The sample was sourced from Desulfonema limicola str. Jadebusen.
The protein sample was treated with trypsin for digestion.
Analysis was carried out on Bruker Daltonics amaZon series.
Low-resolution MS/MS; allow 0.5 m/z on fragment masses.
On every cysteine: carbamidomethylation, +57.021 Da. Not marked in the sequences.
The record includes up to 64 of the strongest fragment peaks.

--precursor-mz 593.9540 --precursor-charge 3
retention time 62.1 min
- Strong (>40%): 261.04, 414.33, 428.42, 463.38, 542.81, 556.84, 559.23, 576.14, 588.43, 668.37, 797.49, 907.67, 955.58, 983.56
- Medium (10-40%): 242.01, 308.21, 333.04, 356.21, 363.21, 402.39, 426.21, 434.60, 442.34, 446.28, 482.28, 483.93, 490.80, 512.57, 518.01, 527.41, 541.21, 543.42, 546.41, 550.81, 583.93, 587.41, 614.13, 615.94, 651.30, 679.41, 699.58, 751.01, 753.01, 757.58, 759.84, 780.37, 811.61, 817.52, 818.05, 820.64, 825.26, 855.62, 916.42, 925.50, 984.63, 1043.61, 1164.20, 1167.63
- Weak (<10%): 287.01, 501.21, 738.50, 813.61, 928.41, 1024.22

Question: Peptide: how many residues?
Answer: Peptide length = 16 residues.

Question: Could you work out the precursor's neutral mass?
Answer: M = (m/z − 1.00728) × 3 = 1778.840 Da.

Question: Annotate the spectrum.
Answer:
y4	482.28
y6 +AD	668.37
y7 +E	797.49
y8 +Q	925.50
y8^2+	463.38
y10^2+ +GV	541.21
y12^2+ +YL	679.41
b6	699.58
b8 +GV	855.62
b8^2+	428.42
b9 +Q	983.56
b10^2+ +E	556.84
b14^2+	759.84
b15^2+ +D	817.52
y7-NH3	780.37
b7-H2O	738.50
b14-H2O^2+	751.01
parent-H2O^3+	588.43
b9 M+1	984.63

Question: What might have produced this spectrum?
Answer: VGHEYLGVQEADGYDK
Confidence: 99%
Alternatives: none in contention

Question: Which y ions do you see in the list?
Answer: y4, y6, y7, y8, y10 and y12.